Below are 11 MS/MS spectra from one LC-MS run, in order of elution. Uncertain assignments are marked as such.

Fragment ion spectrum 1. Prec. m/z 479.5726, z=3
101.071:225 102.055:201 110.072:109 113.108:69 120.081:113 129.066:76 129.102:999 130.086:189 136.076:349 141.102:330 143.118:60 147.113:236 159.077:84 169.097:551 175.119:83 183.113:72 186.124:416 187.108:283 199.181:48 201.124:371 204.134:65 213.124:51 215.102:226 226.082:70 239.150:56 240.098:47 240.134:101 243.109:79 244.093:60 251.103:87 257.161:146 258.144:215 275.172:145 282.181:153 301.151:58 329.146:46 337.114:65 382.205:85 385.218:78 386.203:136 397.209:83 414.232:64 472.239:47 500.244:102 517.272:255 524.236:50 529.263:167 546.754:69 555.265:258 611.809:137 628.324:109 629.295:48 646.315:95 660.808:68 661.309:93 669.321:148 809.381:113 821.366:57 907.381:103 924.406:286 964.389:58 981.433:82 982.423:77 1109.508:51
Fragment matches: {"imm. Q": 101.07, "imm. E": 102.06, "y1-H2O+": 129.10, "y1-NH3+": 130.09, "imm. Y": 136.08, "y1+": 147.11, "a2+": 187.11, "b2+": 215.10, "y2-H2O+": 257.16, "y2-NH3+": 258.14, "y2+": 275.17, "y3-H2O+": 385.22, "y3-NH3+": 386.20, "int DLK(cam)": 414.23, "y4-NH3+": 500.24, "y4+": 517.27, "int DLK(cam)D": 529.26, "y8-NH3++": 546.75, "y8++": 555.27, "y9++": 611.81, "y5-NH3+": 629.30, "y5+": 646.32, "y10-NH3++": 660.81, "y10-NH3++ 13C": 661.31, "y10++": 669.32, "y6+": 809.38, "y7-NH3+": 907.38, "y7+": 924.41}
Interpretation: VDLK(cam)DYENQQK (45%); VDLKD(cam)YENQQK (30%)
Too few site-determining ions to place the modification firmly.

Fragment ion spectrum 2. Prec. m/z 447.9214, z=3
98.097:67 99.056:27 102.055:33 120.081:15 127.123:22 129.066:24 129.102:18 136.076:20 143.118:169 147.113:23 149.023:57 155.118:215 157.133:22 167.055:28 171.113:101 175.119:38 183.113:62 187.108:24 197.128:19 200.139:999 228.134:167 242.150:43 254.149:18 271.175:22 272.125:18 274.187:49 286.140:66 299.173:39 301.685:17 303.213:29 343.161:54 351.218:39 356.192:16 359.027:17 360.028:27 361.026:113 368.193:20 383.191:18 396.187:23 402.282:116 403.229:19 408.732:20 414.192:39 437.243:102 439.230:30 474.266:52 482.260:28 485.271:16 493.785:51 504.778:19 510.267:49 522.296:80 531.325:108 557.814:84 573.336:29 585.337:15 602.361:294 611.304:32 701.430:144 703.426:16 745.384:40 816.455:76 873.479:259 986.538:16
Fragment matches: {"imm. E": 102.06, "int AG": 129.07, "y1-H2O+": 129.10, "int GL-CO": 143.12, "y1+": 147.11, "int GL": 171.11, "a2+": 200.14, "b2+": 228.13, "int LAG": 242.15, "a3+": 271.18, "int GDV": 272.13, "int LGD": 286.14, "b3+": 299.17, "y5++": 301.69, "y2+": 303.21, "int GLGD": 343.16, "y6++": 351.22, "b4+": 356.19, "y3+": 402.28, "y7++": 408.73, "y8++": 437.24, "y9-NH3++": 485.27, "y9++": 493.79, "y10++": 522.30, "y4+": 531.33, "y11++": 557.81, "y5-NH3+": 585.34, "y5+": 602.36, "y6+": 701.43, "y7+": 816.46, "y8+": 873.48}
Interpretation: (cam)-GLAGLGDVAEVRK (70%)

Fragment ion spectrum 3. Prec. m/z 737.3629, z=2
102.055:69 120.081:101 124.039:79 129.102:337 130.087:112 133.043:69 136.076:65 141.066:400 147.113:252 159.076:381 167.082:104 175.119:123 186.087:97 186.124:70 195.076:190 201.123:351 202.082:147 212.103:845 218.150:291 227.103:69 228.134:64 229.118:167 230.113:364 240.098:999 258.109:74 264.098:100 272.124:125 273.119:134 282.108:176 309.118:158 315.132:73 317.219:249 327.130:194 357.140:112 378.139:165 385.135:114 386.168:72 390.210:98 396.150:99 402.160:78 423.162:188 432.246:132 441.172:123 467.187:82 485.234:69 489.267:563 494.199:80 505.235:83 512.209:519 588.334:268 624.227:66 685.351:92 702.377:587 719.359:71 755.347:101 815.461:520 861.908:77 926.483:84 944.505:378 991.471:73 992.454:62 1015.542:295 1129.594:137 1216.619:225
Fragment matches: {"imm. E": 102.06, "y1-H2O+": 129.10, "y1-NH3+": 130.09, "y1+": 147.11, "a1+": 159.08, "int NA": 186.09, "y2-NH3+": 201.12, "int SN": 202.08, "y2+": 218.15, "int IN": 228.13, "a2+": 230.11, "b2-H2O+": 240.10, "b2+": 258.11, "int VGD": 272.12, "int ASN": 273.12, "int NAE": 315.13, "y3+": 317.22, "b3-H2O+": 327.13, "int NVGD": 386.17, "int SNAE": 402.16, "y4+": 432.25, "b4-H2O+": 441.17, "y5+": 489.27, "b5-H2O+": 512.21, "y6+": 588.33, "y7-NH3+": 685.35, "y7+": 702.38, "y8+": 815.46, "y9+": 944.51, "y10+": 1015.54, "y11+": 1129.59, "y12+": 1216.62}
Interpretation: (cam)-EASNAEINVGDVAK (45%); E(cam)ASNAEINVGDVAK (10%)
Too few site-determining ions to place the modification firmly.

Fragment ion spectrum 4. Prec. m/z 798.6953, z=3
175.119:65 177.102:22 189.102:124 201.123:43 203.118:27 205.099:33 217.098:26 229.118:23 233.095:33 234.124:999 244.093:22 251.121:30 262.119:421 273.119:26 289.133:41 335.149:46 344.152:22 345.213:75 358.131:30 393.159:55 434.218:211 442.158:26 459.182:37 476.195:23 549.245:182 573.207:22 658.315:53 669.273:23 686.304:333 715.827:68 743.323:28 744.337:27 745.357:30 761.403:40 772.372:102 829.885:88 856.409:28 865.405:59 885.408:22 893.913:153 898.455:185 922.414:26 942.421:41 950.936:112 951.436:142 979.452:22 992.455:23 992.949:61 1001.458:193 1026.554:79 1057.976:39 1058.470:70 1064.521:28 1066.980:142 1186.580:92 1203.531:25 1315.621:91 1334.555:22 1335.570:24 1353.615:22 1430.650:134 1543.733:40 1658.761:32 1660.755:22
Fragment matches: {"y1+": 175.12, "int DI-CO": 201.12, "int MT-CO": 205.10, "int DI": 229.12, "int MT": 233.10, "a2+": 234.12, "int GAD": 244.09, "b2+": 262.12, "int TNG": 273.12, "int C(cam)K": 289.13, "y2+": 335.15, "b3+": 393.16, "y3+": 434.22, "b4-H2O+": 476.20, "y4+": 549.25, "y10++": 658.32, "y5-NH3+": 669.27, "y5+": 686.30, "y11++": 715.83, "y12++": 772.37, "y13++": 829.89, "y14++": 865.41, "y15-NH3++": 885.41, "y15++": 893.91, "y7+": 898.46, "y16-NH3++": 942.42, "y16++": 950.94, "y16++ 13C": 951.44, "y17-H2O++": 992.46, "y17-NH3++": 992.95, "y17++": 1001.46, "y8+": 1026.55, "y18-H2O++": 1057.98, "y18-NH3++": 1058.47, "y18++": 1066.98, "y9+": 1186.58, "y10+": 1315.62, "y11+": 1430.65, "y12+": 1543.73, "y13+": 1658.76}
Interpretation: (cam)-GFMTNGADIDEC(cam)KVIHDVC(cam)R (70%)

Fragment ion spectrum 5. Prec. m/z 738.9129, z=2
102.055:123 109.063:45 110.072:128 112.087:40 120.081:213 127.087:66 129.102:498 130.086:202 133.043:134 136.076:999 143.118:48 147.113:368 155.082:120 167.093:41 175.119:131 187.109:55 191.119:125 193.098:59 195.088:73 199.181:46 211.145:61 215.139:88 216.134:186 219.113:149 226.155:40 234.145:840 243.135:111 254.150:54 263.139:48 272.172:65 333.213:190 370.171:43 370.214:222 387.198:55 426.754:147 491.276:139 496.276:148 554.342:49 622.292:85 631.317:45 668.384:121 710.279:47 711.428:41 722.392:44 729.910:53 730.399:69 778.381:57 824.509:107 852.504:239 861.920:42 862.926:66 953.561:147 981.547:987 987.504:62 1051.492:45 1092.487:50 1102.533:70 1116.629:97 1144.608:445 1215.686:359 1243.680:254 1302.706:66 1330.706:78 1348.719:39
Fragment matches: {"imm. E": 102.06, "imm. R-NH3": 112.09, "y1-H2O+": 129.10, "y1-NH3+": 130.09, "imm. Y": 136.08, "y1+": 147.11, "int VS": 187.11, "int LE-CO": 215.14, "y2-H2O+": 216.13, "y2+": 234.15, "int LE": 243.14, "int YV": 263.14, "y3+": 333.21, "b7++": 370.21, "b8++": 426.75, "b9++": 491.28, "y4+": 496.28, "b4+": 554.34, "b6+": 668.38, "b7-NH3+": 722.39, "parent-H2O++": 729.91, "parent-NH3++": 730.40, "a8+": 824.51, "b8+": 852.50, "b9+": 981.55, "b10+": 1144.61, "a11+": 1215.69, "b11+": 1243.68, "b12+": 1330.71}
Interpretation: (cam)-RINIGGALEYVSK (30%)

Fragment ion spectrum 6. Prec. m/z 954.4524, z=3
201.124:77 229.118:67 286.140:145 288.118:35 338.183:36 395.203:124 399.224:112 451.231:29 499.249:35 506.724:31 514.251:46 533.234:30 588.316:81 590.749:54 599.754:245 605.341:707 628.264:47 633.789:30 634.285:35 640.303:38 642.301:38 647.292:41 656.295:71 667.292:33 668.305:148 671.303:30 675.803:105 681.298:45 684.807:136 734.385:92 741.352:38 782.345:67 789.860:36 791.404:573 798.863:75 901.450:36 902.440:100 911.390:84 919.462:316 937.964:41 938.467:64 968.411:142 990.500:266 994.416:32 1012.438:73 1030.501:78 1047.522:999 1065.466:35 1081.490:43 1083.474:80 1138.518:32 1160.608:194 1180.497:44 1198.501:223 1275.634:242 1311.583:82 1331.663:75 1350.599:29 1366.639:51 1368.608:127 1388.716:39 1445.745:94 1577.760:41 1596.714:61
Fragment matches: {"int DL-CO": 201.12, "int DL": 229.12, "int DLG": 286.14, "b2+": 288.12, "y2+": 338.18, "y3+": 395.20, "int DLGL": 399.22, "y8-H2O++": 451.23, "y5-NH3+": 588.32, "y5+": 605.34, "y6+": 734.39, "y7+": 791.40, "y8-H2O+": 901.45, "y8-NH3+": 902.44, "y8+": 919.46, "y9+": 990.50, "y10-NH3+": 1030.50, "y10+": 1047.52, "y11+": 1160.61, "y12+": 1275.63, "y13+": 1388.72, "y14+": 1445.75}
Interpretation: (cam)-TEPMAWNETADLGLDIGAQGEPLGYR (70%)

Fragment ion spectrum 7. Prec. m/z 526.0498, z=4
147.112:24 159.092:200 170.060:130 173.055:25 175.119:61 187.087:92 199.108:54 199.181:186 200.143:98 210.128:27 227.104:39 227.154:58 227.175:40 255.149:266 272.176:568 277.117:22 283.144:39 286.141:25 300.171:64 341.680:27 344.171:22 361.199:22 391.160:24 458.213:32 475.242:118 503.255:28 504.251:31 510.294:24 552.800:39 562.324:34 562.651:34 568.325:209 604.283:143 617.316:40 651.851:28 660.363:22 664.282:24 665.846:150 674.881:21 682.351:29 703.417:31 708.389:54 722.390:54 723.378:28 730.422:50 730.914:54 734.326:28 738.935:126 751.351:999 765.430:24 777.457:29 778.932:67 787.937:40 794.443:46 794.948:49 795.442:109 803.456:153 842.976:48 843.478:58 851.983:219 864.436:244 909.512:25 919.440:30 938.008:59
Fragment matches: {"y1+": 147.11, "a2+": 199.18, "b2+": 227.18, "int LGD": 286.14, "y14+++": 568.33, "int PEALRD": 682.35, "y11++": 703.42, "y12-NH3++": 730.42, "y12++": 738.94, "y13-NH3++": 794.95, "y6+": 795.44, "y13++": 803.46, "y14-H2O++": 842.98, "y14-H2O++ 13C": 843.48, "y14++": 851.98, "y16++": 938.01}
Interpretation: ILGDPEALRDLLNNH(cam)ILK (35%)

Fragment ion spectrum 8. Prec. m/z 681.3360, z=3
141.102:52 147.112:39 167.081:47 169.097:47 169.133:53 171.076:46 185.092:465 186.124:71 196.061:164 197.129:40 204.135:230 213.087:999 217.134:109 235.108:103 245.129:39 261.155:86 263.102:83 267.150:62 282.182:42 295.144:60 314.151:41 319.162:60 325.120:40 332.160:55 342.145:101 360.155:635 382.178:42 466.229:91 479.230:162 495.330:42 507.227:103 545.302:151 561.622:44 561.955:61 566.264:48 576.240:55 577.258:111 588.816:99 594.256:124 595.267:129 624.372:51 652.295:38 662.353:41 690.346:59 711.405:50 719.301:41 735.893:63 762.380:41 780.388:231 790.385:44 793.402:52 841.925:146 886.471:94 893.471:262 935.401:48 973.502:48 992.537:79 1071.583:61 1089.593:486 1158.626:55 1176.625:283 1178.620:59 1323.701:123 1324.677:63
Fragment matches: {"y1+": 147.11, "int PV-CO": 169.13, "a2+": 185.09, "y2-H2O+": 186.12, "int PV": 197.13, "y2+": 204.14, "b2+": 213.09, "int PF-CO": 217.13, "int FS": 235.11, "int PF": 245.13, "int DF": 263.10, "int FF-CO": 267.15, "int FF": 295.14, "y3+": 319.16, "a3+": 332.16, "b3-H2O+": 342.15, "b3+": 360.16, "y6-NH3++": 382.18, "y4+": 466.23, "int FFSP": 479.23, "int PVLK(cam)": 495.33, "int FPDF": 507.23, "y9++": 545.30, "y14+++": 561.62, "y14+++ 13C": 561.96, "y5-H2O+": 577.26, "y10++": 588.82, "int PDFFS": 594.26, "y5+": 595.27, "int PVLK(cam)E": 624.37, "y11++": 662.35, "b6+": 719.30, "y12++": 735.89, "y6-H2O+": 762.38, "y6+": 780.39, "y13++": 793.40, "y14++": 841.93, "y7+": 893.47, "b8-H2O+": 935.40, "y8+": 992.54, "y9-H2O+": 1071.58, "y9+": 1089.59, "y10-H2O+": 1158.63, "y10+": 1176.63, "y11+": 1323.70}
Interpretation: DPFPDFFSPVLK(cam)EFDGK (75%)

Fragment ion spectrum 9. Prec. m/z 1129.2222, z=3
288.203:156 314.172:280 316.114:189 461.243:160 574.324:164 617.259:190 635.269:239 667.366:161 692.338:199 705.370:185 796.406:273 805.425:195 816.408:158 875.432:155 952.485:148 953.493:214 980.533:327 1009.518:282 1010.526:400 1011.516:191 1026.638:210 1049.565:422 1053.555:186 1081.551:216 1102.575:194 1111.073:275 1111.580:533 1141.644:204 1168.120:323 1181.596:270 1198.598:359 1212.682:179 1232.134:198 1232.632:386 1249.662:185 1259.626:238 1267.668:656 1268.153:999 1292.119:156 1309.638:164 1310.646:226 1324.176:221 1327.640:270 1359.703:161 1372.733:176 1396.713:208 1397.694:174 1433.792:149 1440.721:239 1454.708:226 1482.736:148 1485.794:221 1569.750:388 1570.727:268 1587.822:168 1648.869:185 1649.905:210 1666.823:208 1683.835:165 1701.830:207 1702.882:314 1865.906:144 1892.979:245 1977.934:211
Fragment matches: {"int ALE": 314.17, "y6+": 667.37, "b5+": 692.34, "y7+": 796.41, "b6+": 805.43, "y9+": 980.53, "b8+": 1009.52, "y10+": 1111.58, "y11-NH3+": 1181.60, "y11+": 1198.60, "y12-H2O+": 1309.64, "y12-H2O+ 13C": 1310.65, "y12+": 1327.64, "y13+": 1440.72, "b27++": 1570.73, "y14+": 1587.82, "b14-H2O+": 1666.82, "y15-H2O+": 1683.84, "y15+": 1701.83}
Interpretation: (cam)-FPLYNLGFGNNLNYNFLESMALENHGLAR (35%)

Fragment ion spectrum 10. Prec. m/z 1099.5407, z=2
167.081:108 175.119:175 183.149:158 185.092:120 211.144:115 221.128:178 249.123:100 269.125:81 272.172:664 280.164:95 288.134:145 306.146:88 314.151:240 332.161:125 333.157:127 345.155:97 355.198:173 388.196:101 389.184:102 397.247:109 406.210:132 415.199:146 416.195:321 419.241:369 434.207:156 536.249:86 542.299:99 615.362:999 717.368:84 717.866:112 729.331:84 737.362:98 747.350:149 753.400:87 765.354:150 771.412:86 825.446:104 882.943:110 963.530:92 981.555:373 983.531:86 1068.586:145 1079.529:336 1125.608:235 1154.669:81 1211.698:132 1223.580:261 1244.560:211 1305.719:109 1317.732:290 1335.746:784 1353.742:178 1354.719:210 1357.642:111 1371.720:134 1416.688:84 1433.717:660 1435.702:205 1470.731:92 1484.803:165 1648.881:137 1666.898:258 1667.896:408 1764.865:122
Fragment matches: {"int PS-H2O": 167.08, "y1+": 175.12, "int PL-CO": 183.15, "int PS": 185.09, "int PL": 211.14, "a2+": 221.13, "b2+": 249.12, "y2+": 272.17, "b3-H2O+": 288.13, "b3+": 306.15, "int PSF-H2O": 314.15, "int PSF": 332.16, "int FGGA": 333.16, "b4-H2O+": 345.16, "int PLGS": 355.20, "a5+": 406.21, "b5-H2O+": 416.20, "y3+": 419.24, "b5+": 434.21, "int PSFPL": 542.30, "y5+": 615.36, "y13++": 717.37, "y13++ 13C": 717.87, "a8+": 737.36, "b8-H2O+": 747.35, "b8+": 765.35, "y7-H3PO4+": 771.41, "y16++": 882.94, "y9-H3PO4+": 981.56, "y10-H3PO4+": 1068.59, "y9+": 1079.53, "y11-H3PO4+": 1125.61, "y11+": 1223.58, "y13-H3PO4+": 1335.75, "y13+": 1433.72, "y16-H3PO4+": 1666.90, "y16-H3PO4+ 13C": 1667.90, "y16+": 1764.87}
Interpretation: TFGGAPSFPLGSPLSS(ph)PVFPR (85%); TFGGAPSFPLGSPLS(ph)SPVFPR (10%)
Too few site-determining ions to place the modification firmly.

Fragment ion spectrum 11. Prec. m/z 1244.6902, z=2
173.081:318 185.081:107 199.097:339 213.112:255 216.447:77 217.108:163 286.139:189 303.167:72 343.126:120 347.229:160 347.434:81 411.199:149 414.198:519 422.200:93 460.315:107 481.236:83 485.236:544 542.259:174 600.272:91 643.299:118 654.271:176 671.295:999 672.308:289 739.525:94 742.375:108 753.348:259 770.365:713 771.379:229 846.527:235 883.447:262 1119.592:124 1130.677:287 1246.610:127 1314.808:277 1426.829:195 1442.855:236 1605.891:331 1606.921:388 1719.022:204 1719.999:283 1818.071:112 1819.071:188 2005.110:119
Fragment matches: {"b2+": 286.14, "y3+": 347.23, "b3+": 414.20, "y4+": 460.32, "b4+": 485.24, "b5+": 542.26, "a6+": 643.30, "b6-NH3+": 654.27, "b6+": 671.30, "a7+": 742.38, "b7-NH3+": 753.35, "b7+": 770.37, "y8+": 846.53, "b8+": 883.45, "y11+": 1130.68, "y13+": 1314.81, "y14+": 1442.86, "y15+": 1605.89, "y16+": 1719.02, "y17+": 1818.07, "y17+ 13C": 1819.07}
Interpretation: (cam)-LDQAGEVLYQALNAVTTAILTVK (75%)

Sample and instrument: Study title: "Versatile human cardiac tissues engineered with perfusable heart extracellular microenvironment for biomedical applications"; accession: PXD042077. Sample source (organism): Sus scrofa domesticus. Decellularized porcine heart extracellular matrix (HEM) hydrogel, used as a scaffold for engineered human cardiac tissues, was profiled by bottom-up proteomics. The design tests reproducibility across production batches from one donor (A#1–A#3) and across different donor hearts (A, B, C). Porcine hearts decellularized and processed to ECM hydrogel; bottom-up proteomics digestion; LC-MS/MS on Q Exactive HF. Sample details: material: decellularized heart extracellular matrix hydrogel. Digestion was done with trypsin. Measured on Q Exactive HF (HCD).